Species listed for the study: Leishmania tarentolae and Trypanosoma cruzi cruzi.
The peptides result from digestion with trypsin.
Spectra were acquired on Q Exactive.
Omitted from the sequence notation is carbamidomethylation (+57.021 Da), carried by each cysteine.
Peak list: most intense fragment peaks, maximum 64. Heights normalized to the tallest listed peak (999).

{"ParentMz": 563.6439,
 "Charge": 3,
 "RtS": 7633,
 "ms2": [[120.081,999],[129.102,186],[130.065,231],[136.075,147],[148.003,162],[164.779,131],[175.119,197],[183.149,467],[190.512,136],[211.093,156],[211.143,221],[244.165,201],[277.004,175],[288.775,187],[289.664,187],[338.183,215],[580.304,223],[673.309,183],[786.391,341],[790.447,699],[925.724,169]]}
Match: QCLRDIIPIIEYR (confidence 0.99)
Mods: only the fixed ones | Precursor mass error: +1.1 ppm | Intensity explained: 36% | Bond coverage: 6 of 12 | Protein match: Mitochondrial small ribosomal subunit Rsm22 (LtaPh_2403200, A0A640KIN5) | Taxon: Leishmania tarentolae | Measured neutral mass: 1687.910 Da
Assigned peaks: 136.075 [imm. Y], 175.119 [y1], 338.183 [y2], 580.304 [y4], 673.309 [b5], 786.391 [b6], 790.447 [y6]